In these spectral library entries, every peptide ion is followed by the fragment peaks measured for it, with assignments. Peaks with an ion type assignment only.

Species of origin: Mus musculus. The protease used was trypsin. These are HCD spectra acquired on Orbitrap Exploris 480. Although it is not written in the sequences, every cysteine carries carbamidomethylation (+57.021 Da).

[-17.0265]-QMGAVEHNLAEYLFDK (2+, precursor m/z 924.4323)
110.071 78 imm. H
120.081 80 imm. F
129.102 61 y1-H2O
130.086 37 y1-NH3
136.076 77 imm. Y
147.113 70 y1
201.122 10 internal VE-CO
228.133 11 internal NL
229.118 12 internal VE
244.128 12 y2-H2O
252.107 11 internal HN
262.140 81 y2
267.108 15 internal EH
300.101 31 b3
343.143 43 a4
371.138 76 b4
391.197 10 y3-H2O
409.209 85 y3
442.212 31 a5
470.207 27 b5
482.226 11 b9 2+
522.295 33 y4
625.316 30 y10 2+
685.355 29 y5
736.305 33 b7
814.401 18 y6
850.351 66 b8
885.433 28 y7
915.429 10 parent-H2O 2+
935.439 14 a9
963.433 58 b9
998.520 19 y8
1034.471 47 b10
1112.563 41 y9
1163.515 100 b11
1249.617 32 y10
1326.577 64 b12
1378.658 24 y11
1439.661 28 b13
Conf.: 99%

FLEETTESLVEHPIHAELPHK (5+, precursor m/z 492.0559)
110.071 51 imm. H
120.081 100 imm. F
129.102 20 y1-H2O
130.086 13 y1-NH3
147.113 21 y1
173.128 33 internal SL-CO
183.149 15 internal PI-CO
185.091 7 internal TT-H2O
201.123 17 internal SL
203.102 6 internal TT
211.144 7 internal PI
213.087 7 internal ET-H2O
215.139 9 internal LE-CO
231.096 10 internal ET
233.165 34 a2
235.119 15 internal HP
243.134 9 internal LE
249.097 6 internal EH-H2O
259.091 7 internal EE
261.159 21 b2
267.108 12 internal EH
284.171 7 y2
363.214 7 y3-H2O
366.176 9 internal VEH
381.224 16 y3
390.201 9 b3
416.225 11 y7 2+
512.291 6 y9-H2O 2+
521.296 17 y9 2+
580.820 11 y10-H2O 2+
589.824 13 y10 2+
645.340 9 y11-H2O 2+
654.346 9 y11 2+
661.370 11 internal PIHAEL
694.388 11 y6
703.881 16 y12 2+
831.445 9 y7
1041.587 19 y9
Conf.: 99%

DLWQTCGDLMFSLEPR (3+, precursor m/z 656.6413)
120.081 100 imm. F
133.043 4 imm. C(cam)
158.093 5 y1-NH3
159.091 26 imm. W
175.119 24 y1
199.108 5 internal EP-CO
201.123 23 a2
227.102 7 internal EP
229.117 12 b2
255.145 7 y2-NH3
272.171 28 y2
315.146 6 internal WQ
401.215 4 y3
415.197 5 b3
514.300 12 y4
601.329 28 y5
748.401 34 y6
879.444 9 y7
Conf.: 90%

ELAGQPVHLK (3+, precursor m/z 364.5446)
110.071 36 imm. H
129.102 24 y1-H2O
130.086 13 y1-NH3
147.113 19 y1
215.139 39 a2
225.123 9 b2-H2O
257.125 8 internal AGQ
260.196 14 y2
297.192 15 y5 2+
334.187 33 internal PVH
352.709 22 y6-NH3 2+
397.256 40 y3
447.271 12 internal PVHL
496.322 12 y4
593.376 100 y5
704.412 7 y6-NH3
778.456 6 y7
Conf.: 99%

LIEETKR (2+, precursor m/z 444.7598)
175.119 23 y1
199.180 55 a2
227.175 11 b2
258.146 4 y4-H2O 2+
322.672 9 y5-H2O 2+
404.266 9 y3
533.303 18 y4
644.339 10 y5-H2O
645.316 7 y5-NH3
662.346 100 y5
775.427 22 y6
Conf.: 95%